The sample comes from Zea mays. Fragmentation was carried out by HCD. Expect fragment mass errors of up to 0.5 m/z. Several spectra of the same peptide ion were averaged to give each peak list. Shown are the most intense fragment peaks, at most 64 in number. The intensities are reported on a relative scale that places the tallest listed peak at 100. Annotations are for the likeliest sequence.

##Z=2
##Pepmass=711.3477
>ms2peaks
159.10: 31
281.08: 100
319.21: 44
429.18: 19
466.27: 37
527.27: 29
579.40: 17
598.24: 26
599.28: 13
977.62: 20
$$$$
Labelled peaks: y3 +N(+0.98)GK = 319.21, y4 +F = 466.27, y5 +I = 579.40, y9 = 977.62, b4-NH3 = 527.27, b5-NH3 = 598.24, b5-NH3+i = 599.28
Suggested sequence: C(+57.02)HFVAIDIFN(+0.98)GK (high)
Molecular formula: C65H96N16O18S; Share of listed intensity explained: 55%; Bonds covered: 4 of 11